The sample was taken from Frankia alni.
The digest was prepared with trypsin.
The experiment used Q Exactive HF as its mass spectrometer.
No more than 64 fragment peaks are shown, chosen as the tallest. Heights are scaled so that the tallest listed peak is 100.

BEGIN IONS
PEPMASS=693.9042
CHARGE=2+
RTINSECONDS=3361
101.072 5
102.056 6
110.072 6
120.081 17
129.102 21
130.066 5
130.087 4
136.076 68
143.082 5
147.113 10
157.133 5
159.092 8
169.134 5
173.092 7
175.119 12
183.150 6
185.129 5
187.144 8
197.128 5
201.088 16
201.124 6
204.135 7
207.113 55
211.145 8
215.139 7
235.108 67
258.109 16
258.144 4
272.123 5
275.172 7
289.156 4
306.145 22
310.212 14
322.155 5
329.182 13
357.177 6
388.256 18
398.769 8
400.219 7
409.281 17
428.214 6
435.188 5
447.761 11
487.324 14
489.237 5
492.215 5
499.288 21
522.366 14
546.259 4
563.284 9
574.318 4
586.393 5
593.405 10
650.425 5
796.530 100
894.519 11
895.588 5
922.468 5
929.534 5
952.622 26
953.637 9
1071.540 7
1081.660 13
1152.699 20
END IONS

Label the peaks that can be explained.
y_1 at 147.11; y_2 at 204.14; y_3 at 275.17; y_4 at 388.26; y_5 at 487.32; y_6 at 586.39; y_8 at 796.53; y_8++ at 398.77; y_10 at 952.62; y_11 at 1081.66; y_12 at 1152.70; b_2 at 235.11; b_3 at 306.15; b_4 at 435.19; y_1-H2O at 129.10; y_1-NH3 at 130.09; y_3-NH3 at 258.14; a_2 at 207.11; int(AA) at 143.08; int(LA-CO) at 157.13; int(VP-CO) at 169.13; int(AE-CO) at 173.09; int(PL-CO) at 183.15; int(LA) at 185.13; int(VP) at 197.13; int(AE) at 201.09; int(PL) at 211.15; int(AEG) at 258.11; int(AAE) at 272.12; int(VPL) at 310.21; int(AEGV) at 357.18; int(VPLV) at 409.28; int(PLVVL) at 522.37; int(PLVVLA) at 593.41; E immonium at 102.06; Y immonium at 136.08

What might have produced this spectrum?
YAAEGVPLVVLAGK, almost certain

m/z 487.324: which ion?
The peak at m/z 487.324 is the ion y_5, which here means the last 5 residues (VLAGK), charge 1+.

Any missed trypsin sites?
There are none.

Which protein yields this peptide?
Aconitate hydratase A (acnA, Q0RP21), residues 798 to 811.

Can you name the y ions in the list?
y1, y2, y3, y4, y5, y6, y8, y10, y11 and y12.